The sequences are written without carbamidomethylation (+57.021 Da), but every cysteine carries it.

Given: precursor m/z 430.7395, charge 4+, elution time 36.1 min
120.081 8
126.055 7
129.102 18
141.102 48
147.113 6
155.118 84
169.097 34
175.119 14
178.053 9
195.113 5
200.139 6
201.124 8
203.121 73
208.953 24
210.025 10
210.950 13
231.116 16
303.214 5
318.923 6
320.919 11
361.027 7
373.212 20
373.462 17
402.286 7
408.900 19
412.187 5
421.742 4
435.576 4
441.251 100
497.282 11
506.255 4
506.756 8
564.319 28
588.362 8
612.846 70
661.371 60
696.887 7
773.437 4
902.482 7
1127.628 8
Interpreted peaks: 441.251 = y11+++ | 203.121 = a2 | 612.846 = y10++ | 661.371 = y11++ | 141.102 = internal PA-CO | 169.097 = internal PA | 564.319 = y9++ | 373.212 = y13++++ | 408.900 = y10+++ | 373.462 = y13++++ isotope | 231.116 = b2 | 175.119 = y1 | 497.282 = y13+++ | 588.362 = y4 | 1127.628 = y9 | 696.887 = y12++ | 902.482 = y7 | 402.286 = y3 | 195.113 = internal PP | 303.214 = y2 | 773.437 = y6
Top candidate: VMPAPPPKENAWVKR [firm]
Calculated monoisotopic mass: 1718.9290 Da
Error: -0.1 ppm
Cleavages seen: 11 of 14
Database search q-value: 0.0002
Observed mass: 1718.929 Da

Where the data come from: Organism: Homo sapiens. Protease for the digest: trypsin. Measured on Q Exactive (HCD).